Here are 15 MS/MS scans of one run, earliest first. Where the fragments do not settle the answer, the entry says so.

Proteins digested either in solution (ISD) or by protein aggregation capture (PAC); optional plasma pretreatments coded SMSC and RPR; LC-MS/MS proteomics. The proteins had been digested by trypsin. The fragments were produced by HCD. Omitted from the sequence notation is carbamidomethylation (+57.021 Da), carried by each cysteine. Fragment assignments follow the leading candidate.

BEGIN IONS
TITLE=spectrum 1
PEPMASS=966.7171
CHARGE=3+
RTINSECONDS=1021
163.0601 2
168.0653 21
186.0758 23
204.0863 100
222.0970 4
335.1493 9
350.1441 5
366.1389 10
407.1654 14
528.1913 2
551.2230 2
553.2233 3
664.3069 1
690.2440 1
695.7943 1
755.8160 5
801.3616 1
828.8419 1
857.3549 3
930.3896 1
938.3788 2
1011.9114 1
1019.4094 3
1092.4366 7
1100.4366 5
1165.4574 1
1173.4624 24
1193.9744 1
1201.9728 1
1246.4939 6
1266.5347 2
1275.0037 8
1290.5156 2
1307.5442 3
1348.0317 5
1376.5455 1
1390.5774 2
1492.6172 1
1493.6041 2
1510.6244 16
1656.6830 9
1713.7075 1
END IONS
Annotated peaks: y2 +CR at 335.1493, y4 +TD at 551.2230, y5 +I at 664.3069, y6 +H at 801.3616, oxonium HexNAc-2H2O at 168.0653, oxonium HexNAc-H2O at 186.0758, oxonium HexNAc at 204.0863, oxonium HexHexNAc at 366.1389, oxonium Hex2HexNAc at 528.1913, Y1^2 at 755.8160, Y1+Fuc^2 at 828.8419, Y2^2 at 857.3549, Y2+Fuc^2 at 930.3896, Y3^2 at 938.3788, Y4^2 at 1019.4094, Y5^2 at 1100.4366, Y0 at 1307.5442, Y1 at 1510.6244, Y1+Fuc at 1656.6830, Y2 at 1713.7075
Proposed peptides:
1. SNSSMHITDCR with an N-glycan of about 1591 Da, composition not settled | 90%

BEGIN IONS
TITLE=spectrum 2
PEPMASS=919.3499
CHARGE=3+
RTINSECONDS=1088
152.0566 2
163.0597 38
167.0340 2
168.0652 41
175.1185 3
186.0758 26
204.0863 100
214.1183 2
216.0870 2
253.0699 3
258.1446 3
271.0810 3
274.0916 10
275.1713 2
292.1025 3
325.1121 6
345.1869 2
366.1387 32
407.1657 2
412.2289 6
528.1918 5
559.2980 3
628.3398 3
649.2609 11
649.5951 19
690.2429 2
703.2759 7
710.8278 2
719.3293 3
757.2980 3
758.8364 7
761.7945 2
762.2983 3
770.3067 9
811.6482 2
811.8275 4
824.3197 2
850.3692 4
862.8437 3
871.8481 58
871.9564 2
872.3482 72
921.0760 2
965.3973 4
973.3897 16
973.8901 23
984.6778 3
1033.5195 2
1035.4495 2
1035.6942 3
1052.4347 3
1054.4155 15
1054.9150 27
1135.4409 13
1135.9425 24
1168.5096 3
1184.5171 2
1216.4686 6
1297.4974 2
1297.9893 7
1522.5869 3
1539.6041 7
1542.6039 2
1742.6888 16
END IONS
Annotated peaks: y2 +QK at 275.1713, y3 +H at 412.2289, y4 +F at 559.2980, y5 +C at 719.3293, y6 +M at 850.3692, y7 +D at 965.3973, y8 +S at 1052.4347, b2 +VN at 214.1183, y2-NH3 at 258.1446, oxonium HexNAc-2H2O at 168.0652, oxonium HexNAc-H2O at 186.0758, oxonium HexNAc at 204.0863, oxonium HexHexNAc at 366.1387, oxonium Hex2HexNAc at 528.1918, Y2^3 at 649.2609, Y3^3 at 703.2759, Y4^3 at 757.2980, Y0^2 at 770.3067, Y1^2 at 871.8481, Y2^2 at 973.3897, Y3^2 at 1054.4155, Y4^2 at 1135.4409, Y5^2 at 1216.4686, Y0 at 1539.6041, Y1 at 1742.6888, Y2^3 13C at 649.5951, Y1^2 13C at 872.3482, Y2^2 13C at 973.8901, Y3^2 13C at 1054.9150, Y4^2 13C at 1135.9425
Proposed peptides:
1. VNNCSDMCFHQK with an N-glycan of about 1216 Da, composition not settled | 90%

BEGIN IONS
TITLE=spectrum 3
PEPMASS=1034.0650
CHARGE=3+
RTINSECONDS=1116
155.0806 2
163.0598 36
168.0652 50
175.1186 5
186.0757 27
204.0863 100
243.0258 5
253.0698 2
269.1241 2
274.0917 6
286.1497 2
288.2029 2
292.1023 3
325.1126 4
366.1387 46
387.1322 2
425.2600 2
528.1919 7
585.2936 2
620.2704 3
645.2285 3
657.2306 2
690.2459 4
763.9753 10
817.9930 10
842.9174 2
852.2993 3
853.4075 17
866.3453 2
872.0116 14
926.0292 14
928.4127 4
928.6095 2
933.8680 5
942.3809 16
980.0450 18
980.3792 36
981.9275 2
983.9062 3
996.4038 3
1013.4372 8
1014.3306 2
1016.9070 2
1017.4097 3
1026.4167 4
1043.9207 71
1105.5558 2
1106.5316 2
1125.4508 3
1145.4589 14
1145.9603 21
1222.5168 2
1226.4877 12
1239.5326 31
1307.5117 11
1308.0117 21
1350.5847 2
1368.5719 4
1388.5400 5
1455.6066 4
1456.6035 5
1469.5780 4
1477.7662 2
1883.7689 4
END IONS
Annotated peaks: y1 +R at 175.1186, y2 +L at 288.2029, y3 +H at 425.2600, y4 +C at 585.2936, y7 +PGN at 853.4075, y8 +C at 1013.4372, y10 +PE at 1239.5326, y10^2 at 620.2704, y11 +E at 1368.5719, y12 +S at 1455.6066, b2 +GP at 155.0806, b3 +N at 269.1241, b6 +CSE at 645.2285, y8-NH3 at 996.4038, y9-NH3 at 1125.4508, y10-NH3 at 1222.5168, b9-NH3 at 1014.3306, oxonium HexNAc-2H2O at 168.0652, oxonium HexNAc-H2O at 186.0757, oxonium HexNAc at 204.0863, oxonium HexHexNAc at 366.1387, oxonium Hex2HexNAc at 528.1919, Y2^3 at 763.9753, Y3^3 at 817.9930, Y4^3 at 872.0116, Y5^3 at 926.0292, Y0^2 at 942.3809, Y1^2 at 1043.9207, Y2^2 at 1145.4589, Y3^2 at 1226.4877, Y4^2 at 1307.5117, Y5^2 at 1388.5400, Y0 at 1883.7689, PEC internal at 387.1322, Y2^2 13C at 1145.9603, Y4^2 13C at 1308.0117, y12 13C at 1456.6035
Proposed peptides:
1. GPNCSEPECPGNCHLR carrying about 1216 Da of N-glycan of unsettled composition | 90%

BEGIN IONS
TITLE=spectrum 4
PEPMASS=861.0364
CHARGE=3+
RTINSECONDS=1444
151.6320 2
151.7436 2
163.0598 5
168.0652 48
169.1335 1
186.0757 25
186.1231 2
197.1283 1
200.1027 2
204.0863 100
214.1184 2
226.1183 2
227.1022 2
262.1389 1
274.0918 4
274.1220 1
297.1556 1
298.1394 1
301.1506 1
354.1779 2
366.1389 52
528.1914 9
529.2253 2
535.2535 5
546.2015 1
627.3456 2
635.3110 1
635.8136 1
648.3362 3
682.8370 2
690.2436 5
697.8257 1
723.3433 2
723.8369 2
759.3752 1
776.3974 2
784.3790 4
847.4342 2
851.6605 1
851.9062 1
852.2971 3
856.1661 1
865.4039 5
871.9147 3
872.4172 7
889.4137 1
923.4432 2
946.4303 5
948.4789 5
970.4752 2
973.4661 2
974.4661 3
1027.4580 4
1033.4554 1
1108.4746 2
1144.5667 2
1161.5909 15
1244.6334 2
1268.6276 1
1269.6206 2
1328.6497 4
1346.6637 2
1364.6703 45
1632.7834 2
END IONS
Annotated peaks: y2 +DK at 262.1389, y4 +CI at 535.2535, y5 +I at 648.3362, y6 +Q at 776.3974, y7 +A at 847.4342, y8 +T at 948.4789, b2 +NV at 214.1184, b6 at 627.3456, y6-NH3 at 759.3752, b3-H2O at 297.1556, b3-NH3 at 298.1394, a2 at 186.1231, oxonium HexNAc-2H2O at 168.0652, oxonium HexNAc-H2O at 186.0757, oxonium HexNAc at 204.0863, oxonium HexHexNAc at 366.1389, oxonium Hex2HexNAc at 528.1914, Y1^2 at 682.8370, Y2^2 at 784.3790, Y3^2 at 865.4039, Y4^2 at 946.4303, Y5^2 at 1027.4580, Y0 at 1161.5909, Y1 at 1364.6703, AQ internal at 200.1027, IC internal at 274.1220, TAQ internal at 301.1506
Proposed peptides:
1. NVTAQICIDK plus an N-glycan near 1420 Da; its composition is open | 90%

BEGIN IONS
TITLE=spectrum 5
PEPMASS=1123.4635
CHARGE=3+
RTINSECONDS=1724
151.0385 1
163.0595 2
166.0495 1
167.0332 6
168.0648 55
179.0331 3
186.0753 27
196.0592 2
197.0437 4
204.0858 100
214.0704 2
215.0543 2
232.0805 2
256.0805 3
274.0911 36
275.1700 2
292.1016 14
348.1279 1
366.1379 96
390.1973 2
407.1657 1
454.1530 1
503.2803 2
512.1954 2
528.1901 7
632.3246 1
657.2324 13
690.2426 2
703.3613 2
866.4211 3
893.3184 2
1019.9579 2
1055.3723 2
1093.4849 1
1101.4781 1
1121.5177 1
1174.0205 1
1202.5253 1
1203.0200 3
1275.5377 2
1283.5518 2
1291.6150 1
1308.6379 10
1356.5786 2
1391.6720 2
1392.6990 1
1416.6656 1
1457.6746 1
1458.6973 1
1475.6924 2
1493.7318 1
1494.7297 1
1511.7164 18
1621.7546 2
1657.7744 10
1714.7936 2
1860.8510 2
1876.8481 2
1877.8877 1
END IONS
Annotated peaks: y3 +GAK at 275.1700, y4 +D at 390.1973, y5 +I at 503.2803, y6 +E at 632.3246, y7 +A at 703.3613, y8 +Y at 866.4211, oxonium HexNAc-2H2O at 168.0648, oxonium HexNAc-H2O at 186.0753, oxonium HexNAc at 204.0858, oxonium NeuAc-H2O at 274.0911, oxonium NeuAc at 292.1016, oxonium HexHexNAc at 366.1379, oxonium HexHexNAcFuc at 512.1954, oxonium Hex2HexNAc at 528.1901, oxonium HexHexNAcNeuAc at 657.2324, Y4^2 at 1019.9579, Y0 at 1308.6379, Y1 at 1511.7164, Y1+Fuc at 1657.7744, Y2 at 1714.7936, Y2+Fuc at 1860.8510, Y3 at 1876.8481
Proposed peptides:
1. N[+2059.7349]ASGIYAEIDGAK | 90%

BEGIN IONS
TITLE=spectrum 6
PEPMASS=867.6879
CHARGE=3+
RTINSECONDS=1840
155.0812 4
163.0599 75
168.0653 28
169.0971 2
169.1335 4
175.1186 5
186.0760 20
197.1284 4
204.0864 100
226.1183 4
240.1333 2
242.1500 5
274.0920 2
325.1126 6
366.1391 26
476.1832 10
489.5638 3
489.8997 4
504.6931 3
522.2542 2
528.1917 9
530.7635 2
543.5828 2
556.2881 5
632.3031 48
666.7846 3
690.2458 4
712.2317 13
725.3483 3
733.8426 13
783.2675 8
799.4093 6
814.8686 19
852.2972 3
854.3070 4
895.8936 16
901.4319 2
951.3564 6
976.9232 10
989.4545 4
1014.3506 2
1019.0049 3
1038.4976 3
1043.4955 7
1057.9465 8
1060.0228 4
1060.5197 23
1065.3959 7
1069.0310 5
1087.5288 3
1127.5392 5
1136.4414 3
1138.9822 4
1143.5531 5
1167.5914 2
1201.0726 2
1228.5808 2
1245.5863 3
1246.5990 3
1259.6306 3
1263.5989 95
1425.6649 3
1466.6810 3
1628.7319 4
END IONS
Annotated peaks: y1 +R at 175.1186, y4 +SFF at 556.2881, y7 +GSV at 799.4093, y6-NH3 at 725.3483, oxonium HexNAc-2H2O at 168.0653, oxonium HexNAc-H2O at 186.0760, oxonium HexNAc at 204.0864, oxonium HexHexNAc at 366.1391, Y2^3 at 489.5638, oxonium Hex2HexNAc at 528.1917, Y0^2 at 530.7635, Y3^3 at 543.5828, Y1^2 at 632.3031, Y2^2 at 733.8426, Y3^2 at 814.8686, Y4^2 at 895.8936, Y5^2 at 976.9232, Y0 at 1060.5197, Y1 at 1263.5989, Y2 at 1466.6810, Y3 at 1628.7319, Y2^3 13C at 489.8997
Proposed peptides:
1. FN[+1540.5285]GSVSFFR | 90%

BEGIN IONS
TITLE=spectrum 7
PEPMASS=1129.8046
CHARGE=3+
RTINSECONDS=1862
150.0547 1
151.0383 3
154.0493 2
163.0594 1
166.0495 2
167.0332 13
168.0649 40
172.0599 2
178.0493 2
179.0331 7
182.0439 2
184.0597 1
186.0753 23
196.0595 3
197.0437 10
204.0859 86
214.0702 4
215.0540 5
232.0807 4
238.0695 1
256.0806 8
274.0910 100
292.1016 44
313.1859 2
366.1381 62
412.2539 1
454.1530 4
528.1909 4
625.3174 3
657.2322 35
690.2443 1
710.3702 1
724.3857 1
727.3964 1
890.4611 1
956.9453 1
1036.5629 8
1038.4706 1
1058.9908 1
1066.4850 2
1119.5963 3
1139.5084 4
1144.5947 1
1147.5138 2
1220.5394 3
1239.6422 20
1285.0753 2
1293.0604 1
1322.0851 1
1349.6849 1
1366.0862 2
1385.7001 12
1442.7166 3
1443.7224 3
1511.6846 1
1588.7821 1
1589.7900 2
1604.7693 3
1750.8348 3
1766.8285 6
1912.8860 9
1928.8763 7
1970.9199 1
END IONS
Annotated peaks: y5 at 625.3174, y6 +V at 724.3857, b3 +VVN at 313.1859, b4 +V at 412.2539, b7 +SDL at 727.3964, b8 +Y at 890.4611, b7-NH3 at 710.3702, oxonium HexNAc-2H2O at 168.0649, oxonium HexNAc-H2O at 186.0753, oxonium HexNAc at 204.0859, oxonium NeuAc-H2O at 274.0910, oxonium NeuAc at 292.1016, oxonium HexHexNAc at 366.1381, oxonium Hex2HexNAc at 528.1909, oxonium HexHexNAcNeuAc at 657.2322, Y0 at 1036.5629, Y1 at 1239.6422, Y1+Fuc at 1385.7001, Y2 at 1442.7166, Y2+Fuc at 1588.7821, Y3 at 1604.7693, Y4 at 1766.8285, Y5 at 1928.8763, Y2 13C at 1443.7224, Y2+Fuc 13C at 1589.7900
Proposed peptides:
1. VVN[+2350.8304]VSDLYK | 90%

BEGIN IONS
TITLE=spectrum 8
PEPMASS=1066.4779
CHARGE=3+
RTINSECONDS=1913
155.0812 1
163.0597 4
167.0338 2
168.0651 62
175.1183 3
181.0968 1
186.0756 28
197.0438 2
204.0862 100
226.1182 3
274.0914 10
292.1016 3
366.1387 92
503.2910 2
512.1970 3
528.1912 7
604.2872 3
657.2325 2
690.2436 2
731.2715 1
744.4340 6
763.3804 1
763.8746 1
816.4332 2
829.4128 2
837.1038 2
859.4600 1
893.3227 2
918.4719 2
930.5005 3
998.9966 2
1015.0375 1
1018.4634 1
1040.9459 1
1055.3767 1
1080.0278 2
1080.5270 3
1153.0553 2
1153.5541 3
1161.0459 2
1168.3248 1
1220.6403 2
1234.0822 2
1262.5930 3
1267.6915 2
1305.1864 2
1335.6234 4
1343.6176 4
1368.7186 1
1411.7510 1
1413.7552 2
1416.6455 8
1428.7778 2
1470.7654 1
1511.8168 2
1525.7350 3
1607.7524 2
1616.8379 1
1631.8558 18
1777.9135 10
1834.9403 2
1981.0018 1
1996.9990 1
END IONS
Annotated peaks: y1 +R at 175.1183, y4 +SQL at 503.2910, y6 +LQ at 744.4340, y7 +D at 859.4600, y8 +A at 930.5005, oxonium HexNAc-2H2O at 168.0651, oxonium HexNAc-H2O at 186.0756, oxonium HexNAc at 204.0862, oxonium HexHexNAc at 366.1387, oxonium HexHexNAcFuc at 512.1970, oxonium Hex2HexNAc at 528.1912, Y1^2 at 816.4332, Y3^2 at 998.9966, Y4^2 at 1080.0278, Y5^2 at 1161.0459, Y0 at 1428.7778, Y1 at 1631.8558, Y1+Fuc at 1777.9135, Y2 at 1834.9403, Y2+Fuc at 1981.0018, Y3 at 1996.9990, Y4^2 13C at 1080.5270
Proposed peptides:
1. LNASIADLQSQLR with an N-glycan of about 1769 Da, composition not settled | 90%

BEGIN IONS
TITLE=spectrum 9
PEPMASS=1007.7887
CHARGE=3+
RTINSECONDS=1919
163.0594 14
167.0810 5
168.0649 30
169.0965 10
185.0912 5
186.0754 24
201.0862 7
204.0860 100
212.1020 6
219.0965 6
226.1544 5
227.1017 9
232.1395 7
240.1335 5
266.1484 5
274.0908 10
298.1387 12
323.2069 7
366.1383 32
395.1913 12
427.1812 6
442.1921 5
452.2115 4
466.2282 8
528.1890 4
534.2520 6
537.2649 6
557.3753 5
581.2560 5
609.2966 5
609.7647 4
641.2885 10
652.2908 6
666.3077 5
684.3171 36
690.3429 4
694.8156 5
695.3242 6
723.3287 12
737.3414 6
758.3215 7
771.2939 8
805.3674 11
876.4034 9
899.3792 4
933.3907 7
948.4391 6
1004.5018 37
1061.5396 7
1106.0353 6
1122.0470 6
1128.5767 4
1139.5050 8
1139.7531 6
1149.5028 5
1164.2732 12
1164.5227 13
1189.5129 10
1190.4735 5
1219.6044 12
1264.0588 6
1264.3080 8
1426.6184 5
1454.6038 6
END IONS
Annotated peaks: none
Proposed peptides: no peptide assigned

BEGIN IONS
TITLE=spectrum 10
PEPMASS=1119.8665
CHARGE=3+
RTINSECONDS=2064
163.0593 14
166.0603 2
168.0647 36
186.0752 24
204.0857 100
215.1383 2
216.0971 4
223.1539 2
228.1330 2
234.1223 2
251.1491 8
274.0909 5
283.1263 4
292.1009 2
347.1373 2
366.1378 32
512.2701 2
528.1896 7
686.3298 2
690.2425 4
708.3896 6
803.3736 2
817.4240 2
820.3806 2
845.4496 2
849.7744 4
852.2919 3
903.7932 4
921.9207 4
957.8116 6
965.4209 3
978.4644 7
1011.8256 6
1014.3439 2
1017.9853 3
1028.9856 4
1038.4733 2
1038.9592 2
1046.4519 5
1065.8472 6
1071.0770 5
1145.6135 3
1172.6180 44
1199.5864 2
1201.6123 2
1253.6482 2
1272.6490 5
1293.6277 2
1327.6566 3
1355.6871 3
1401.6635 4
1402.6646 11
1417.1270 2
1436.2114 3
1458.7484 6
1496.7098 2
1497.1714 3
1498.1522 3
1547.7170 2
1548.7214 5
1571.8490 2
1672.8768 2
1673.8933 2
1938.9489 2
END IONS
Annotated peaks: y4 at 512.2701, y6 +PV at 708.3896, y7 +H at 845.4496, y10 +EIN at 1201.6123, y11 +A at 1272.6490, y13 +SV at 1458.7484, y14 +I at 1571.8490, y15 +T at 1672.8768, oxonium HexNAc-2H2O at 168.0647, oxonium HexNAc-H2O at 186.0752, oxonium HexNAc at 204.0857, oxonium HexHexNAc at 366.1378, oxonium Hex2HexNAc at 528.1896, Y2^3 at 849.7744, Y3^3 at 903.7932, Y4^3 at 957.8116, Y5^3 at 1011.8256, Y0^2 at 1071.0770, Y1^2 at 1172.6180, Y4^2 at 1436.2114, TI internal at 215.1383, LN internal at 228.1330, y15 13C at 1673.8933
Proposed peptides:
1. GILNATISVAEINHPVTTYK carrying about 1216 Da of N-glycan of unsettled composition | 90%

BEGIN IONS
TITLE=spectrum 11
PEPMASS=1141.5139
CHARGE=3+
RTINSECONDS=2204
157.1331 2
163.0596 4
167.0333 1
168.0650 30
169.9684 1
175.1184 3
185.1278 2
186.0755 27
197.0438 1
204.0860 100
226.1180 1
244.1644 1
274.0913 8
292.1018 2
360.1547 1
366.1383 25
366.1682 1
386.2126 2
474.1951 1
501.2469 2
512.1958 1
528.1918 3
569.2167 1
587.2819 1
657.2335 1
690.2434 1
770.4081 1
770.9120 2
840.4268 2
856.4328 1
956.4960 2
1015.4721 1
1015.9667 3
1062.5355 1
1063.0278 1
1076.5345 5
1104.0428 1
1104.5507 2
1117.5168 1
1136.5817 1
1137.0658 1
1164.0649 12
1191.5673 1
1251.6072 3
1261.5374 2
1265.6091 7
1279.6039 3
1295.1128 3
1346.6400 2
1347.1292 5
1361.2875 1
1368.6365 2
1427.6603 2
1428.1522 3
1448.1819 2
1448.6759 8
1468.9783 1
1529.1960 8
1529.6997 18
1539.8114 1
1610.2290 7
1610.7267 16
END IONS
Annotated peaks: y1 +R at 175.1184, b2 +AL at 185.1278, b10 at 1136.5817, b11 +D at 1251.6072, y7-NH3 at 856.4328, a2 at 157.1331, oxonium HexNAc-2H2O at 168.0650, oxonium HexNAc-H2O at 186.0755, oxonium HexNAc at 204.0860, oxonium HexHexNAc at 366.1383, oxonium Hex2HexNAc at 528.1918, Y0^2 at 1062.5355, Y1^2 at 1164.0649, Y2^2 at 1265.6091, Y3^2 at 1346.6400, Y4^2 at 1427.6603, PFD internal at 360.1547, PFDN internal at 474.1951, PFDNL internal at 587.2819, Y0^2 13C at 1063.0278, Y4^2 13C at 1428.1522
Proposed peptides:
1. ALLPFDNLHDDPCLLTNR carrying about 1298 Da of N-glycan of unsettled composition | 90%

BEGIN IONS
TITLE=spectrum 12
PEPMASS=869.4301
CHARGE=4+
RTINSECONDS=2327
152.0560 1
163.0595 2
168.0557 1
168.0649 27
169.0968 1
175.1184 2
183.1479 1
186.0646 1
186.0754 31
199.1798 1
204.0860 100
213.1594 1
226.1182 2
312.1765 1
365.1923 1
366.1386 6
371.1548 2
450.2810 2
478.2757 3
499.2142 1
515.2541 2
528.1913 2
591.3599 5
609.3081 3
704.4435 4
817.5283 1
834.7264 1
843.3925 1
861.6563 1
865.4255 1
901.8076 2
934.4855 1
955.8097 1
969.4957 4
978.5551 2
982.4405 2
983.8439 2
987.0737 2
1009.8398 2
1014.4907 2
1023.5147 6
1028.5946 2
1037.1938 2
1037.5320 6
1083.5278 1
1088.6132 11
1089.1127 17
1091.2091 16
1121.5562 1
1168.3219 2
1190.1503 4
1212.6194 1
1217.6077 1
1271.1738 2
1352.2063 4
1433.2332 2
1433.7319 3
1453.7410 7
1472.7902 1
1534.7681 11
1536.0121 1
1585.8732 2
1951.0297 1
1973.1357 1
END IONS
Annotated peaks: y1 +R at 175.1184, y2 +H at 312.1765, b4 at 478.2757, b5 +L at 591.3599, b6 +L at 704.4435, b7 +L at 817.5283, a2 at 199.1798, a4 at 450.2810, oxonium HexNAc-2H2O at 168.0649, oxonium HexNAc-H2O at 186.0754, oxonium HexNAc at 204.0860, oxonium HexHexNAc at 366.1386, oxonium Hex2HexNAc at 528.1913, Y4^3 at 901.8076, Y0^2 at 987.0737, Y1^2 at 1088.6132, Y2^2 at 1190.1503, Y3^2 at 1271.1738, Y4^2 at 1352.2063, Y5^2 at 1433.2332, Y0 at 1973.1357, LNH internal at 365.1923, Y1^2 13C at 1089.1127, Y5^2 13C at 1433.7319
Proposed peptides:
1. ILNHLLLFVN[+1501.5553]QTLAAHR | 90%

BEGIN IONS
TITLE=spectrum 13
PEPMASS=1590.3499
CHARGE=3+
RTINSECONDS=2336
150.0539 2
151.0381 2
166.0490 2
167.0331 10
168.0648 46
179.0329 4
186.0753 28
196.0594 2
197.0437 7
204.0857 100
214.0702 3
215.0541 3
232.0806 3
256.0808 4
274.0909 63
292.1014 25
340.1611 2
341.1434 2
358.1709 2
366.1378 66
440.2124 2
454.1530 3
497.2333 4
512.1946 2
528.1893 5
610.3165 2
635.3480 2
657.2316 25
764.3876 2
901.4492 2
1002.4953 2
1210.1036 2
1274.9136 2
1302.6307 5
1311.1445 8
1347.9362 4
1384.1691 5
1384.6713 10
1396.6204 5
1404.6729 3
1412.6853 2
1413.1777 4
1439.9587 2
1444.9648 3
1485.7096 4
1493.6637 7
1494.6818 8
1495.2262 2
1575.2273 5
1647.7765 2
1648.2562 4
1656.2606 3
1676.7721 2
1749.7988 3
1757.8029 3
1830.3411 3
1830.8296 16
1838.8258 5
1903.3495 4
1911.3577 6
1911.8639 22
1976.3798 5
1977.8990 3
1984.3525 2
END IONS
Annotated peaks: y5 at 635.3480, y6 +E at 764.3876, y7 +H at 901.4492, y8 +T at 1002.4953, b3 +QTQ at 358.1709, b3-H2O at 340.1611, b3-NH3 at 341.1434, b4-NH3 at 440.2124, b5-NH3 at 497.2333, b6-NH3 at 610.3165, oxonium HexNAc-2H2O at 168.0648, oxonium HexNAc-H2O at 186.0753, oxonium HexNAc at 204.0857, oxonium NeuAc-H2O at 274.0909, oxonium NeuAc at 292.1014, oxonium HexHexNAc at 366.1378, oxonium HexHexNAcFuc at 512.1946, oxonium Hex2HexNAc at 528.1893, oxonium HexHexNAcNeuAc at 657.2316, Y1^2 at 1311.1445, Y1+Fuc^2 at 1384.1691, Y2^2 at 1412.6853, Y2+Fuc^2 at 1485.7096, Y1+Fuc^2 13C at 1384.6713, Y2^2 13C at 1413.1777
Proposed peptides:
1. QTQVGIVQYGEN[+2350.8304]VTHEFNLNK | 90%

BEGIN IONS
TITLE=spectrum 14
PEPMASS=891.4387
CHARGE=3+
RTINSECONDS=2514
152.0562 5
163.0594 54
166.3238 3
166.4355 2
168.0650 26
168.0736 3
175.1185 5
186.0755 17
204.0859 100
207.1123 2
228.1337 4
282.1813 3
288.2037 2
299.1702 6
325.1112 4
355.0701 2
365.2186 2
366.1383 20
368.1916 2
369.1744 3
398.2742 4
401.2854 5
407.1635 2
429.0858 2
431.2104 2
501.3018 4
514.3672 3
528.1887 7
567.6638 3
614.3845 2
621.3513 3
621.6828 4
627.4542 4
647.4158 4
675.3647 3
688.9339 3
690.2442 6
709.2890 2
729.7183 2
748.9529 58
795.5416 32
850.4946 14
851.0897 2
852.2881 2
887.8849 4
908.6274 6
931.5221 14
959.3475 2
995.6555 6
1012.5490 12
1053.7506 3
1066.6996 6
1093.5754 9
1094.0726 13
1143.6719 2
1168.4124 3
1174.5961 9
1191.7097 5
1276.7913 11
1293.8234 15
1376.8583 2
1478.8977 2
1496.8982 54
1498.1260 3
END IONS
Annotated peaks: y1 +R at 175.1185, y2 +I at 288.2037, y3 +L at 401.2854, y4 +L at 514.3672, y5 +L at 627.4542, y7 +PA at 795.5416, y7^2 at 398.2742, y8 +L at 908.6274, y9 +S at 995.6555, y10 +A at 1066.6996, b2 +LN at 228.1337, b3 +A at 299.1702, b4-H2O at 368.1916, b4-NH3 at 369.1744, oxonium HexNAc-2H2O at 168.0650, oxonium HexNAc-H2O at 186.0755, oxonium HexNAc at 204.0859, oxonium HexHexNAc at 366.1383, oxonium Hex2HexNAc at 528.1887, Y3^3 at 621.3513, Y0^2 at 647.4158, Y4^3 at 675.3647, Y1^2 at 748.9529, Y2^2 at 850.4946, Y3^2 at 931.5221, Y4^2 at 1012.5490, Y5^2 at 1093.5754, Y0 at 1293.8234, Y1 at 1496.8982, LPA internal at 282.1813, Y3^3 13C at 621.6828, Y5^2 13C at 1094.0726
Proposed peptides:
1. LN[+1378.4757]ASLPALLLIR | 90%

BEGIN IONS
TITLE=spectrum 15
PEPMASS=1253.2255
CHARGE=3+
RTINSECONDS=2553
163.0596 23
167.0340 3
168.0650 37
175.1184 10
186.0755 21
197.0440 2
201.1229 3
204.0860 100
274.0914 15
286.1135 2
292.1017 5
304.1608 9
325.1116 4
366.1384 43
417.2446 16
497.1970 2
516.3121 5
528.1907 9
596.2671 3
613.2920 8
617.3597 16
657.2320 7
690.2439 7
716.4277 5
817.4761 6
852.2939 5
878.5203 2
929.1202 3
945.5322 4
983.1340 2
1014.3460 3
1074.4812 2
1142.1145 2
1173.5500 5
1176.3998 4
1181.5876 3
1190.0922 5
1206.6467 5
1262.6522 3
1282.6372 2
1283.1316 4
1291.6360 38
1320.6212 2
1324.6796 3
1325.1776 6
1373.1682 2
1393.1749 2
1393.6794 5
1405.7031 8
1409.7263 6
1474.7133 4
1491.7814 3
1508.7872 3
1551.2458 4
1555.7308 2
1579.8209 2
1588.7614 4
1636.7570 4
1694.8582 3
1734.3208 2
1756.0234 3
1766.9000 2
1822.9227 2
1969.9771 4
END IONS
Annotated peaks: y1 +R at 175.1184, y2 +E at 304.1608, y3 +I at 417.2446, y4 +V at 516.3121, y5 +T at 617.3597, y6 +V at 716.4277, y7 +T at 817.4761, y8 +Q at 945.5322, y10 +FN at 1206.6467, y13 +DAV at 1491.7814, y15 +FQ at 1766.9000, b6 at 613.2920, b10 at 1074.4812, b11 +V at 1173.5500, b12 +F at 1320.6212, b5-NH3 at 497.1970, b6-NH3 at 596.2671, a2 at 201.1229, oxonium HexNAc-2H2O at 168.0650, oxonium HexNAc-H2O at 186.0755, oxonium HexNAc at 204.0860, oxonium HexHexNAc at 366.1384, oxonium Hex2HexNAc at 528.1907, Y2^3 at 929.1202, Y3^3 at 983.1340, Y0^2 at 1190.0922, Y1^2 at 1291.6360, Y2^2 at 1393.1749, NGN internal at 286.1135, Y2^2 13C at 1393.6794
Proposed peptides:
1. DLNGNVFQDAVFNQTVTVIER carrying about 1378 Da of N-glycan of unsettled composition | 90%